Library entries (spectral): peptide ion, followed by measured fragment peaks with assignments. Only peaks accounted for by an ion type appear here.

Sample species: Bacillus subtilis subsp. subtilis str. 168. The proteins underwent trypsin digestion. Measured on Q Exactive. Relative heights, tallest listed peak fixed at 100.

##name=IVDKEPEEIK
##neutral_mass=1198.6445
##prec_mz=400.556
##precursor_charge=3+
Mass|Relative intensity|ion
129.103|68|y1-H2O
130.087|16|y1-NH3
147.114|29|y1
185.166|100|a2
209.094|5|int. EP-H2O
213.161|10|b2
227.104|8|int. EP
244.131|12|int. DK
260.197|17|y2
299.166|6|y5-H2O++
356.147|13|int. EPE
373.172|4|int. DKE
436.741|11|y7++
472.241|8|int. VDKE
494.259|10|y8++
543.796|7|y9++
615.341|40|y5
726.373|11|y6-H2O
744.385|8|y6
//
Estimated confidence: confident, 99%

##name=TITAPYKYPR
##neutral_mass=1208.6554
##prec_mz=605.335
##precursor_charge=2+
Mass|Relative intensity|ion
136.076|3|immonium Y
145.097|5|int. TA-CO
173.092|4|int. TA
175.119|3|y1
187.144|92|a2
197.128|2|b2-H2O
215.139|34|b2
233.128|4|int. PY-CO
261.123|3|int. PY
272.171|6|y2
298.176|14|b3-H2O
316.187|13|b3
369.213|7|b4-H2O
389.218|3|int. PYK
435.234|5|y3
518.271|2|b9++
563.329|3|y4
726.391|4|y5
823.448|100|y6
894.487|24|y7
995.532|69|y8
1209.665|25|parent
//
Estimated confidence: confident, 99%